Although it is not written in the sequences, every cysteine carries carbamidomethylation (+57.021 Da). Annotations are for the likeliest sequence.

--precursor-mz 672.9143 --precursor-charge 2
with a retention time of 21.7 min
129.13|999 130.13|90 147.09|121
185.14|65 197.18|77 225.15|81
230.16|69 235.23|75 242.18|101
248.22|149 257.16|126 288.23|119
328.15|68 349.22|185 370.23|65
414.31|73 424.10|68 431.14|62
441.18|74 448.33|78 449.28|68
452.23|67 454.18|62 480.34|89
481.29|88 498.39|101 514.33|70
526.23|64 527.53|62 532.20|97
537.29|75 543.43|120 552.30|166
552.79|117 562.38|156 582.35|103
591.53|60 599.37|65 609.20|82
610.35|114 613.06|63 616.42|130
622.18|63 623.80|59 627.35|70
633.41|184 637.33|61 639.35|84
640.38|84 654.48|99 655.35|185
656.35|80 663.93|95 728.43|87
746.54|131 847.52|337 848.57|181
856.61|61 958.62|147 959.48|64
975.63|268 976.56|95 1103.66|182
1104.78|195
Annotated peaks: 147.09 (y1) | 248.22 (y2) | 349.22 (y3) | 448.33 (y4) | 562.38 (y5) | 633.41 (y6) | 746.54 (y7) | 847.52 (y8) | 975.63 (y9) | 1103.66 (y10) | 552.30 (y10++) | 242.18 (b2) | 370.23 (b3) | 498.39 (b4) | 599.37 (b5) | 129.13 (y1-H2O) | 230.16 (y2-H2O) | 728.43 (y7-H2O) | 958.62 (y9-NH3) | 225.15 (b2-NH3) | 480.34 (b4-H2O) | 582.35 (b5-NH3) | 616.42 (y6-NH3 or y11++) | 663.93 (p-H2O++) | 848.57 (y8 13C) | 959.48 (y9-NH3 13C) | 976.56 (y9 13C)
Plausible peptides:
- IKKQTIANVTTK [confident, 99%]
Modified residues: none | Formula: C59H109N17O18 | Precursor error: +0.3 ppm | Explained intensity: 58% | Backbone bonds with an ion: 10 of 11 | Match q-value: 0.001 | Species: Chlamydomonas reinhardtii | Order taken from the database: I1-K2

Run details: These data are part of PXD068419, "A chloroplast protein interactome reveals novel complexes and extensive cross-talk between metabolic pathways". Biological source: Chlamydomonas reinhardtii. Affinity purification-mass spectrometry of Venus-3xFLAG-tagged chloroplast proteins in Chlamydomonas reinhardtii was used to map chloroplast protein-protein interactions. Each tagged bait line was purified twice from independently grown cultures, and co-purifying proteins were identified by LC-MS/MS. Digestion was done with trypsin. Instrument for these spectra: Orbitrap Fusion Lumos. Low-resolution MS/MS; allow 0.5 m/z on fragment masses.